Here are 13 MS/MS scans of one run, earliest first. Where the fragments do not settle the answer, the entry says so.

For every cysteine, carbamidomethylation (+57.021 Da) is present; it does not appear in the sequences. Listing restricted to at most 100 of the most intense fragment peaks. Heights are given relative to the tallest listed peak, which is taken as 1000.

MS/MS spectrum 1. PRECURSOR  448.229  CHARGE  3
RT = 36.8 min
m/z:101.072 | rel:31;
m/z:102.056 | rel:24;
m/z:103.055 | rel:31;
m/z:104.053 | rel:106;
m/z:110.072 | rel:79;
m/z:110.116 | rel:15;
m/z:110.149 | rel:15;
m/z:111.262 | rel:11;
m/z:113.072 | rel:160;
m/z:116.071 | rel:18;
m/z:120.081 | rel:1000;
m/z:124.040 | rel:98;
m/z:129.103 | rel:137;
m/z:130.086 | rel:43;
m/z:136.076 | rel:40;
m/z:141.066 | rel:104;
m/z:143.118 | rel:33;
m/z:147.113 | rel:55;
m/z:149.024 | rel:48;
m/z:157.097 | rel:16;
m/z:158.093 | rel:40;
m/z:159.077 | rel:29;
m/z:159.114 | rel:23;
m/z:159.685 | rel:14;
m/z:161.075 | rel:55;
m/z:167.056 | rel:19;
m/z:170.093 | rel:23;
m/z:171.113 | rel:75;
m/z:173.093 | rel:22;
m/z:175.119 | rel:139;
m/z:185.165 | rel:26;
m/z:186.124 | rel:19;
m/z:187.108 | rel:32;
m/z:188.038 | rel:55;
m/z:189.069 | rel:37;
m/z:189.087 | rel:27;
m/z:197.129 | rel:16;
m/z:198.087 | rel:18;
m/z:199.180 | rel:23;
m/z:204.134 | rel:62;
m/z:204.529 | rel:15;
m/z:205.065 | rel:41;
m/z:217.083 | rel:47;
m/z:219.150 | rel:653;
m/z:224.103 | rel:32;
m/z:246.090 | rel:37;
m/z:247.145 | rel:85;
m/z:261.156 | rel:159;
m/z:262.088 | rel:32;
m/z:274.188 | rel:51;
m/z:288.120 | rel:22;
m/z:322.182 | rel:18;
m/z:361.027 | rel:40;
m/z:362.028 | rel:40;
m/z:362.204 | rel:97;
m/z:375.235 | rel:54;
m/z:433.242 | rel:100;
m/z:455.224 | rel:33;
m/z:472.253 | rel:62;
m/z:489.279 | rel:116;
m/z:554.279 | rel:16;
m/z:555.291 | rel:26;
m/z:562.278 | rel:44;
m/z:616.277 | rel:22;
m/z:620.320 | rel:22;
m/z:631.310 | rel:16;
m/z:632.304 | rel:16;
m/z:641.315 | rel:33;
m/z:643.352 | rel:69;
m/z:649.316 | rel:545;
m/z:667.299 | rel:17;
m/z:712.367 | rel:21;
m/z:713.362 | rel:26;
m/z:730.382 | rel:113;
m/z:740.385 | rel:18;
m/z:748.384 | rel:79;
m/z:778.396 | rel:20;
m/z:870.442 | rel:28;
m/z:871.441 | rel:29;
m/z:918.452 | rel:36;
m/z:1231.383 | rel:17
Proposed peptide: not identified
Neutral mass: 1341.665 Da

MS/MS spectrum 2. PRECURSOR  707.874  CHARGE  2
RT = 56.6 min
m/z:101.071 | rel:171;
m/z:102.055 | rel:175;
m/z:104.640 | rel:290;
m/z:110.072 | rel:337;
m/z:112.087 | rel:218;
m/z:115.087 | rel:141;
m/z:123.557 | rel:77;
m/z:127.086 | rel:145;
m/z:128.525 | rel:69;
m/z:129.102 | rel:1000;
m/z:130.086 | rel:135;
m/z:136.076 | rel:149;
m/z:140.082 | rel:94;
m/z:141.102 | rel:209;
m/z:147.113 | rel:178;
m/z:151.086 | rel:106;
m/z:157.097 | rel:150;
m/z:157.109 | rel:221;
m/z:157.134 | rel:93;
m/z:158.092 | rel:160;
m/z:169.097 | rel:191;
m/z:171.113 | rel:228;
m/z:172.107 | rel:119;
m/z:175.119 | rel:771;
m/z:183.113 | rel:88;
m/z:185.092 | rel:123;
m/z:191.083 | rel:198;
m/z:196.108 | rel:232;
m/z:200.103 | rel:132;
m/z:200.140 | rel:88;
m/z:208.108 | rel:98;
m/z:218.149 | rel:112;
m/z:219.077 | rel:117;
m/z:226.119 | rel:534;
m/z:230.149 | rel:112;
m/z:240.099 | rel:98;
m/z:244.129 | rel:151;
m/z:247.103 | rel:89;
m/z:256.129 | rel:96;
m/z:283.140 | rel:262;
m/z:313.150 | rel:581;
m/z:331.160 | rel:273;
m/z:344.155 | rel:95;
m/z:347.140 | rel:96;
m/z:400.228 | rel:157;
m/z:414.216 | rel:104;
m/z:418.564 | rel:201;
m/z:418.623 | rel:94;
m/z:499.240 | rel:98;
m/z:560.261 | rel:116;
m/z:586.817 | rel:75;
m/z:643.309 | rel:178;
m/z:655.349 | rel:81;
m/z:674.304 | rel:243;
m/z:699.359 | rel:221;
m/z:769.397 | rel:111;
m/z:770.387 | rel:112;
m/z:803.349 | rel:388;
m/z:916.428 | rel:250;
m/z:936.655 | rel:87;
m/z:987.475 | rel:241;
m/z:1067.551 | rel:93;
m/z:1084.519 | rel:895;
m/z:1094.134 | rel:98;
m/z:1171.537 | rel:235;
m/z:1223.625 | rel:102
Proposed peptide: none found
Neutral mass: 1413.733 Da

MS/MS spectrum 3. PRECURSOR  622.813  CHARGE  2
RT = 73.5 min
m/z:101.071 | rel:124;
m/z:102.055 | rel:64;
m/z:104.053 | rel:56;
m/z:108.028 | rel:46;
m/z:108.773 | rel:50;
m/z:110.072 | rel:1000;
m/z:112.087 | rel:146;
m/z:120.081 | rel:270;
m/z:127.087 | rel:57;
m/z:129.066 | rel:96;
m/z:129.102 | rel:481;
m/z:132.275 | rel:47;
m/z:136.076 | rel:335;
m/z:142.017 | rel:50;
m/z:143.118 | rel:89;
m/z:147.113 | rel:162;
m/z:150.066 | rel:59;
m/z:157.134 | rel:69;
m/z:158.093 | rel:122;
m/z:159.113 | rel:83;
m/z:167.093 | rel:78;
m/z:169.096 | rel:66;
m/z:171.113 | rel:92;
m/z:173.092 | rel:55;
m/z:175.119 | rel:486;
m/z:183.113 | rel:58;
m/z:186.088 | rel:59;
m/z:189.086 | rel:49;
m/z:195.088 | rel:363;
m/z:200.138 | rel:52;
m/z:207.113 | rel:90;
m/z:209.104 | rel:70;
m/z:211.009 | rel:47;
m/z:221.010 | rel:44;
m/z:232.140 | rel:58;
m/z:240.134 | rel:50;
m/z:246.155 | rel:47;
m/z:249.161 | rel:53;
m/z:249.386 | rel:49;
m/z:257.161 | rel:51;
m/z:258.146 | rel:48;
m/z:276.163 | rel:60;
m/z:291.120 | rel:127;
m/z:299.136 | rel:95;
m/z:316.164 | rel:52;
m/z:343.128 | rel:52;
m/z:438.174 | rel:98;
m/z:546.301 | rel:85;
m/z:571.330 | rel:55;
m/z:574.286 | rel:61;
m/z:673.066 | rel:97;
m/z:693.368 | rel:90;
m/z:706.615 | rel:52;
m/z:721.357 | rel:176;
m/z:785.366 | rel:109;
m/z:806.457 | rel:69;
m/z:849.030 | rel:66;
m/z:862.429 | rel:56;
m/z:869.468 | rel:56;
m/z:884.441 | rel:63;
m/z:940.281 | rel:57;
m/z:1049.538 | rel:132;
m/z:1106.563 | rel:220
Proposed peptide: no peptide assigned
Neutral mass: 1243.611 Da
Seems to contain ions of: HGNEIFAAASAR, 2+, precursor 622.31. Ions: y1 175.119, b2 195.088, y2 246.155, b4 438.174, y6 546.301, y7 693.368, y8 806.457, y10 1049.538, y11 1106.563

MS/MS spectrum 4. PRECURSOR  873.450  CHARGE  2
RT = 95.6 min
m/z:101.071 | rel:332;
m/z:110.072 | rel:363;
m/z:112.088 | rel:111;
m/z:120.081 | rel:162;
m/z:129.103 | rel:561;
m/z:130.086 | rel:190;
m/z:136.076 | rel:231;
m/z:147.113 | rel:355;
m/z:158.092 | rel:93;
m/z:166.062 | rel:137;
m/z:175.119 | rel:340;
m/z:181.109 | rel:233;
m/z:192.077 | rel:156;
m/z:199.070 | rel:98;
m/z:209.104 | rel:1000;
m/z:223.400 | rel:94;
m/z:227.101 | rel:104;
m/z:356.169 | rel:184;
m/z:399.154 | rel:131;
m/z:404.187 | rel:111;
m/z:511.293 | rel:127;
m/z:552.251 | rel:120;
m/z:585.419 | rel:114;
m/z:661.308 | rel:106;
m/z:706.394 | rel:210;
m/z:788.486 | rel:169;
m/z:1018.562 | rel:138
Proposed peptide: AHFDKEQALFQQGVK
Probability: 85%
Could also be: other, 15%
Matched intensity: 62%
Bonds covered: 5 of 14
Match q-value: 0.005
Source protein: Type III restriction enzyme (BB0913, A0A0H3LRK7)
Residues: 409-423
Neutral mass: 1744.885 Da
Peak assignments:
209.104 b2
129.103 y1-H2O
110.072 H immonium
147.113 y1
101.071 Q immonium
181.109 a2
706.394 y6
130.086 y1-NH3
356.169 b3
120.081 F immonium
1018.562 y9

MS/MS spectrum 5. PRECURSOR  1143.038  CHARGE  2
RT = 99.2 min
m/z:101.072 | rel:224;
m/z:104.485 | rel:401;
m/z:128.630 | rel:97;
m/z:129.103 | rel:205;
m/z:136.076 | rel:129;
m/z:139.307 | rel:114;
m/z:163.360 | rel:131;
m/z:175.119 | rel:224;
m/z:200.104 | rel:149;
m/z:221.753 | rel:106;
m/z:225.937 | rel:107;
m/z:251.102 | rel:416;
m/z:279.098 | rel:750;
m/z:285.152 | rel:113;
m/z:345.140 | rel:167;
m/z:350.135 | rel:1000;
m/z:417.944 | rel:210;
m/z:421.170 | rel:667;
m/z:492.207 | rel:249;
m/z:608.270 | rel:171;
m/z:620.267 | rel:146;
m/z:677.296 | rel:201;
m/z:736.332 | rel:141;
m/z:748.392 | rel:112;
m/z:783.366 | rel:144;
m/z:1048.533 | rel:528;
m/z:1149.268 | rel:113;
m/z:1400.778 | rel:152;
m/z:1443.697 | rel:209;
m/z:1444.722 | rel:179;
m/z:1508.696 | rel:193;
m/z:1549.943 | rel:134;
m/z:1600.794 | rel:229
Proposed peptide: unassigned
Neutral mass: 2284.061 Da

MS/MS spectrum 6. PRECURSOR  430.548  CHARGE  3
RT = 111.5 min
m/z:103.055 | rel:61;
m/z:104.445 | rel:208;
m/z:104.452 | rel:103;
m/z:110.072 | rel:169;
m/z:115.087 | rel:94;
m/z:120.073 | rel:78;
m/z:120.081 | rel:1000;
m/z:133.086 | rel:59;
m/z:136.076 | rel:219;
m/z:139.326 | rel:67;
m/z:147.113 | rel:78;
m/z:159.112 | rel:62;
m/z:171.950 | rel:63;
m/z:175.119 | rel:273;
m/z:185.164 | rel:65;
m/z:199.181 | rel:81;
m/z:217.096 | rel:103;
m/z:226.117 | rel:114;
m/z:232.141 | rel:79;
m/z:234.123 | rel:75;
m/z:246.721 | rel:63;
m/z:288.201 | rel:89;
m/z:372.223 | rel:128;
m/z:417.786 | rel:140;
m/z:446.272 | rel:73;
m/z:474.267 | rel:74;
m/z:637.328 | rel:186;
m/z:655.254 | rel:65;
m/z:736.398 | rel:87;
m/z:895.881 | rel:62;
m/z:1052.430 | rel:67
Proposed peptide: FDGPHVYLEGR
Probability: 95%
Matched intensity: 51%
Bonds covered: 5 of 10
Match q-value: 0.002
Source protein: Cytidylate kinase (cmk, Q9RND6)
Residues: 76-86
Neutral mass: 1288.622 Da
Peak assignments:
120.081 F immonium
175.119 y1
136.076 Y immonium
637.328 y5
110.072 H immonium
736.398 y6
232.141 y2
474.267 y4

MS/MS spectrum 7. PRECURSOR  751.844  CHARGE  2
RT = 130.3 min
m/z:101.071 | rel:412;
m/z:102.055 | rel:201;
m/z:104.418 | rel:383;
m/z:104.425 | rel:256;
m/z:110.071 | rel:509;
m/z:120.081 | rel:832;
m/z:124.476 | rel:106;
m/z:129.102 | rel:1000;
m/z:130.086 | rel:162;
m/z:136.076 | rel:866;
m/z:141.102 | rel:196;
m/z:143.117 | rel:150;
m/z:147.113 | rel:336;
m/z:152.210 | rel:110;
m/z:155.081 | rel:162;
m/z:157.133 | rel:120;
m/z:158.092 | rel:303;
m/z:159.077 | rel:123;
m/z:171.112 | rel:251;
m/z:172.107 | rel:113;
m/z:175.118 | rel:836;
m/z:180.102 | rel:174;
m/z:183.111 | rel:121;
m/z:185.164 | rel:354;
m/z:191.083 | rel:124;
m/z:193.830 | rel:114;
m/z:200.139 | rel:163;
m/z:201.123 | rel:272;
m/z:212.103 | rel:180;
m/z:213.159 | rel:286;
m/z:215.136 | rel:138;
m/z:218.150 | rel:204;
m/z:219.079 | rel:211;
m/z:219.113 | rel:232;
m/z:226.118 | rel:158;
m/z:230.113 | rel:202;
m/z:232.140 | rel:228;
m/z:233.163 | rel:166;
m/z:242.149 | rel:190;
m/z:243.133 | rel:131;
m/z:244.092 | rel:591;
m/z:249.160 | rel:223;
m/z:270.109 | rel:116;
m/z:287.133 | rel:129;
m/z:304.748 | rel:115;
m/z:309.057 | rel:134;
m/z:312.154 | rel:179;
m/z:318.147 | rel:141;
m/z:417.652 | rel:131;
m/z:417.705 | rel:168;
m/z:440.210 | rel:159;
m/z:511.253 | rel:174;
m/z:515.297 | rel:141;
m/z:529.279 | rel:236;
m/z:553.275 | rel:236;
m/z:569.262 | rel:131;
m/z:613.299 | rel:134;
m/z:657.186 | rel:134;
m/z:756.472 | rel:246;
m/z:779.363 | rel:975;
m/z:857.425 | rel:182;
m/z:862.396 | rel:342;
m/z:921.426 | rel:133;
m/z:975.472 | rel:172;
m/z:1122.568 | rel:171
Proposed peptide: not identified
Neutral mass: 1501.673 Da

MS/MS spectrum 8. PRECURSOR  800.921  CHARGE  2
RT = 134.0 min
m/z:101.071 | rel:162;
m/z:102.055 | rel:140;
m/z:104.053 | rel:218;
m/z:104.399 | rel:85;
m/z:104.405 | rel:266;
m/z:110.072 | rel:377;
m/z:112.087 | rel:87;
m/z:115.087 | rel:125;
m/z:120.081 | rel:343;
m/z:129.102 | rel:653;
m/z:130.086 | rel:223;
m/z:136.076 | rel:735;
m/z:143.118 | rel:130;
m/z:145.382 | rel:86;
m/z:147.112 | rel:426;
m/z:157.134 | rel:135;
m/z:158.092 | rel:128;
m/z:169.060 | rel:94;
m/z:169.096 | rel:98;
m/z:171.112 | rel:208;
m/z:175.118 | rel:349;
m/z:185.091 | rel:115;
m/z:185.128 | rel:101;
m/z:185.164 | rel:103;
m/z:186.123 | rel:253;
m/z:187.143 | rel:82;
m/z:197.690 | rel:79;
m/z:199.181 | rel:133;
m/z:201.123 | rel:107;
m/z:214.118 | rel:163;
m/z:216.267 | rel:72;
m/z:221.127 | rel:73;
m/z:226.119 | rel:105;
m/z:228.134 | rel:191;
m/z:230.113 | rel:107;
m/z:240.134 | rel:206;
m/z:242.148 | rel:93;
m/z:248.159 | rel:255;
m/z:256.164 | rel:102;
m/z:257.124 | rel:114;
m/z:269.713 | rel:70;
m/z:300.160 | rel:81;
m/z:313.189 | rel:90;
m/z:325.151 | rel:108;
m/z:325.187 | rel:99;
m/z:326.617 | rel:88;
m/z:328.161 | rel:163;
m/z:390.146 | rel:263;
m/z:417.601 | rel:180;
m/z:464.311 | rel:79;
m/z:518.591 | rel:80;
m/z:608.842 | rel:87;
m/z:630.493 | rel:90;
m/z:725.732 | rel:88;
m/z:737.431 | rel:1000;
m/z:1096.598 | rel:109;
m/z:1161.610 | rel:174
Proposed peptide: unassigned
Neutral mass: 1599.827 Da

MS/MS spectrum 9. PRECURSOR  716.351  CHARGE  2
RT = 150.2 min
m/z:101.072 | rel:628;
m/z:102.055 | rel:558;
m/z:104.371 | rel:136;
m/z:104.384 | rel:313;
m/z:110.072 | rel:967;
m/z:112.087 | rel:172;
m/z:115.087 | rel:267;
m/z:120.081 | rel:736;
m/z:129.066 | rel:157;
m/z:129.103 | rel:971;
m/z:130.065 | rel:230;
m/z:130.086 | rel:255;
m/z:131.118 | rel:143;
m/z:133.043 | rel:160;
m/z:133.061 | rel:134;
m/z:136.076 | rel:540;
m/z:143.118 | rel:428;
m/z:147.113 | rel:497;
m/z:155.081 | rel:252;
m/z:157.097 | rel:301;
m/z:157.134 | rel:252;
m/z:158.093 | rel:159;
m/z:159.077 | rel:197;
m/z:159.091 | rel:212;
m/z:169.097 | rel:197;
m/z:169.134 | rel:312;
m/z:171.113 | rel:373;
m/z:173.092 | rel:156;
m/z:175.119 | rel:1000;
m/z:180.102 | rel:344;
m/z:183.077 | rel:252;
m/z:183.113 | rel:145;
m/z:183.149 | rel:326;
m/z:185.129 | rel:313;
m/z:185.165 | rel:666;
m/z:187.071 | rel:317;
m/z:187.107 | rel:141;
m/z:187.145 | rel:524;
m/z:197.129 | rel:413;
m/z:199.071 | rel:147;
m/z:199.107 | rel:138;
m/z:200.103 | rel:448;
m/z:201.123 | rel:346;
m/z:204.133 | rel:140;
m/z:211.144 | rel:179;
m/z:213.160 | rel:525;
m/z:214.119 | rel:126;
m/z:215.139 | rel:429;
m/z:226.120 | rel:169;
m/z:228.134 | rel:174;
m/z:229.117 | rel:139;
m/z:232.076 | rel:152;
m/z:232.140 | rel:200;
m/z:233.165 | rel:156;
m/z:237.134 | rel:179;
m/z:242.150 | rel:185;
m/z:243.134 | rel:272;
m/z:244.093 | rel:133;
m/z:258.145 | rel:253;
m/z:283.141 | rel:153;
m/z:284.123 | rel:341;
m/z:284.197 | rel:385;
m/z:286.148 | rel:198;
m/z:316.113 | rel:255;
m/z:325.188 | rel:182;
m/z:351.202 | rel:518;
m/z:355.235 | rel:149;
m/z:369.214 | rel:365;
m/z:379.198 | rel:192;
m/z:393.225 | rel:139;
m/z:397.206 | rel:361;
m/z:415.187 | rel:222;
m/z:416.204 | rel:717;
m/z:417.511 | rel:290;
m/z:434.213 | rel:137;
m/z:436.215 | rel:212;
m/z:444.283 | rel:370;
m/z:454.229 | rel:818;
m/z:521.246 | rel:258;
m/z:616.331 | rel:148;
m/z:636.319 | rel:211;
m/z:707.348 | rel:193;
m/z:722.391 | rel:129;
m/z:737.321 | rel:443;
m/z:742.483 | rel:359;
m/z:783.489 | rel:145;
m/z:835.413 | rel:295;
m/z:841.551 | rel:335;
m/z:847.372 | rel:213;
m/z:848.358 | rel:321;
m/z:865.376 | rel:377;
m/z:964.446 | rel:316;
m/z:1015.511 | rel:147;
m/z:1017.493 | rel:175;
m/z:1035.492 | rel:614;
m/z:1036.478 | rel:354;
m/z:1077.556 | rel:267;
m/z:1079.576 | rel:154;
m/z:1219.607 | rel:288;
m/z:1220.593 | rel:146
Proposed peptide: no confident match
Neutral mass: 1430.687 Da
Seems to contain ions of: IVAALEQAGGEAFR, 2+, precursor 716.39. Ions: y1 175.119, b2 213.160, b3 284.197, b4 355.235, y3 393.225, y7 707.348, y9 964.446, y12 1219.607

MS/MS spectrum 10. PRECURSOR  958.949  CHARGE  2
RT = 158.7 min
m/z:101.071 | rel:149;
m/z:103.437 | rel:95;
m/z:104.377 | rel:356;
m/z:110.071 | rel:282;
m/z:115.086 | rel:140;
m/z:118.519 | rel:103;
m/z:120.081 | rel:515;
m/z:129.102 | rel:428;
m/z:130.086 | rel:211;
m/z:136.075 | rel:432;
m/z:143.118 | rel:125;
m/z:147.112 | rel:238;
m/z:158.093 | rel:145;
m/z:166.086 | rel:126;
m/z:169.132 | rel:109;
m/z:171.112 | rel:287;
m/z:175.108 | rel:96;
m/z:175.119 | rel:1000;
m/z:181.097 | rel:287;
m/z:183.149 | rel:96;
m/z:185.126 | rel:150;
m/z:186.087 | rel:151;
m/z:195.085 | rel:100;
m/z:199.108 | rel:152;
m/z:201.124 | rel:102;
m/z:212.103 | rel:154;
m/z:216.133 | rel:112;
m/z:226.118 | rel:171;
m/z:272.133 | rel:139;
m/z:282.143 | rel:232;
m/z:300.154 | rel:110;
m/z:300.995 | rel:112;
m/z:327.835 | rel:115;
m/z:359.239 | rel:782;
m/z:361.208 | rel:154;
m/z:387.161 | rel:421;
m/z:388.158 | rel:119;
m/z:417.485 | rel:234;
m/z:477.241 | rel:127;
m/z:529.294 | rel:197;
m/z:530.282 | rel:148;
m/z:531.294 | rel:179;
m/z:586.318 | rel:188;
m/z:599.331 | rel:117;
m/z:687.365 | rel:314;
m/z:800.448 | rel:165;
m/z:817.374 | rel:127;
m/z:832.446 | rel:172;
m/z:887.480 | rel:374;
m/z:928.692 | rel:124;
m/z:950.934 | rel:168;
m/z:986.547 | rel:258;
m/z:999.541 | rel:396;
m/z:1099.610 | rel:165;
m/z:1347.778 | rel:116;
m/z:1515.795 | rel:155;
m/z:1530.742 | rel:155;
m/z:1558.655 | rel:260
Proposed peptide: RDDVSYGYESSLADLAR
Probability: 70%
Could also be: other, 30%
Neutral mass: 1915.883 Da
Peak assignments:
175.119 y1
359.239 y3
136.075 Y immonium
387.161 b3
1558.655 b14
832.446 y8
1530.742 y14
158.093 y1-NH3
272.133 b2
300.154 int LAD

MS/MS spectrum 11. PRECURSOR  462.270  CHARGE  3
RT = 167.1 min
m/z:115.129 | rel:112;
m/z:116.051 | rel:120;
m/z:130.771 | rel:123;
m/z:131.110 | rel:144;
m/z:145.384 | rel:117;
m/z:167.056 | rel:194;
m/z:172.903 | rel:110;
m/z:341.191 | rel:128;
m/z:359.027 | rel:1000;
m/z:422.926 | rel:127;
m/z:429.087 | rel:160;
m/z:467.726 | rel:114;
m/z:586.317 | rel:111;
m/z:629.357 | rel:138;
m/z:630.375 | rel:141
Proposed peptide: RPSPFAVLEQLK
Probability: 60%
Could also be: other, 40%
Neutral mass: 1383.788 Da
Peak assignments:
630.375 y5
341.191 b3

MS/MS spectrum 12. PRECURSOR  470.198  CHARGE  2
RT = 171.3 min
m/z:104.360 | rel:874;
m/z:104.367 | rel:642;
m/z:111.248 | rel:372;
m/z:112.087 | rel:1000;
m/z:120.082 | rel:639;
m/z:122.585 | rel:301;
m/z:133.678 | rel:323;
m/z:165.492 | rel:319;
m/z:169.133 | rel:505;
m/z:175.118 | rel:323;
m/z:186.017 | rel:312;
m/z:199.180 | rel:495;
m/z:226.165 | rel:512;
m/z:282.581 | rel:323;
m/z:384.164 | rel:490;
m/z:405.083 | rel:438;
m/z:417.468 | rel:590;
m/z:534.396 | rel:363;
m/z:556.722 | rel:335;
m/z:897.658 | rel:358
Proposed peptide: none found
Neutral mass: 938.381 Da

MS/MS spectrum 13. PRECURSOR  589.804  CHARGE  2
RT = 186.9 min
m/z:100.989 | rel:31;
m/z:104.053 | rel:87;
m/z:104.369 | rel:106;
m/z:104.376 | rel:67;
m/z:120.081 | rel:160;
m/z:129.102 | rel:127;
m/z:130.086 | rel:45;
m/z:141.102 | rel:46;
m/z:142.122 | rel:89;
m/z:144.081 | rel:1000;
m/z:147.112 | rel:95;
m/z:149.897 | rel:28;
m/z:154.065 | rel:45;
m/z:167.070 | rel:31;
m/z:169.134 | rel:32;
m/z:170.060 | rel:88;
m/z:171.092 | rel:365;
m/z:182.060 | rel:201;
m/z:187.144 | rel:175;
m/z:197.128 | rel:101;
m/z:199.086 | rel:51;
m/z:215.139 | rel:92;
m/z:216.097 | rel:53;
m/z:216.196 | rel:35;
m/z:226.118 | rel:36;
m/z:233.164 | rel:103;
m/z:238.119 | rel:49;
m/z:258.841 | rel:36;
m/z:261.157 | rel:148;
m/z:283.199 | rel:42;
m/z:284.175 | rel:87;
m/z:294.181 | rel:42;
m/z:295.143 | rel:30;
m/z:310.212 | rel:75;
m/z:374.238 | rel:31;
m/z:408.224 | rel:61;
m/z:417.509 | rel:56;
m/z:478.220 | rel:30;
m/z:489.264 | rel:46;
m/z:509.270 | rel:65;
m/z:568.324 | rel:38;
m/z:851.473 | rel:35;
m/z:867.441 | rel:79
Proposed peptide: unidentified
Neutral mass: 1177.593 Da

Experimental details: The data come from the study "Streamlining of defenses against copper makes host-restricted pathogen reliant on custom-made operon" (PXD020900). This one is from Bordetella bronchiseptica. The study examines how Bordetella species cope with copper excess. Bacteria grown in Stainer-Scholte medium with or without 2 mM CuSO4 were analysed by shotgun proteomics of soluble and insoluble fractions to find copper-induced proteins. Sample details: material: cells; medium: Stainer-Scholte medium. Digestion enzyme: trypsin. Run on Q Exactive.